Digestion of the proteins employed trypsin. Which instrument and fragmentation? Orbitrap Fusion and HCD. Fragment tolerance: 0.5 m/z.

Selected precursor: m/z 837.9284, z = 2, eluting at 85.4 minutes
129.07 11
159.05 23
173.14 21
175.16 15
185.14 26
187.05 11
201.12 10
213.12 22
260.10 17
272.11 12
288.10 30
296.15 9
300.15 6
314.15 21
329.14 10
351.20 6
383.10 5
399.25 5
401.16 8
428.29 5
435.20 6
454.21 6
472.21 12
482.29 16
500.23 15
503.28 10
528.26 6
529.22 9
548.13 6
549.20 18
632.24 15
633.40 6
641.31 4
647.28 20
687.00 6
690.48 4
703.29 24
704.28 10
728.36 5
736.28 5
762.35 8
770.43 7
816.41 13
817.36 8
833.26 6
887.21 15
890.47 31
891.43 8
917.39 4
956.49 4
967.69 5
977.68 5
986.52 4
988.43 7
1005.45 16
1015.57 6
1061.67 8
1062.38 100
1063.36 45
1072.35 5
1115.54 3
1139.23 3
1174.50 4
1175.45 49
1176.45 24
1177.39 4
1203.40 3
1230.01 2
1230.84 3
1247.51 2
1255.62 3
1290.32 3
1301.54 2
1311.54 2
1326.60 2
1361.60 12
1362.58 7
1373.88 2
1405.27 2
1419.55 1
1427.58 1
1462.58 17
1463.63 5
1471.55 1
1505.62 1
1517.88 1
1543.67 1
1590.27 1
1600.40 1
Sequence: VITWIGN(deam)GADVLMER
Est. probability: 0.95
Modified residues: deamidation on N7 | Molecular formula: C74H119N19O23S | Calculated mass: 1673.8447 Da | Explained intensity: 59% | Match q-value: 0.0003 | Observed mass: 1673.842 Da | Order taken from the database: V1-I2, M13-E14
Marked peaks: 159.05 (imm. W), 175.16 (y1), 185.14 (a2), 213.12 (b2), 296.15 (b3-H2O), 314.15 (b3), 435.20 (y3), 472.21 (a4), 482.29 (b4-H2O), 500.23 (b4), 503.28 (y9^2), 548.13 (y4), 647.28 (y5), 762.35 (y6), 816.41 (y7-NH3), 817.36 (y7-NH3 13C), 833.26 (y7), 890.47 (y8), 891.43 (y8 13C), 988.43 (y9-NH3), 1005.45 (y9), 1062.38 (y10), 1063.36 (y10 13C), 1175.45 (y11), 1176.45 (y11 13C), 1361.60 (y12), 1362.58 (y12 13C), 1462.58 (y13), 1463.63 (y13 13C)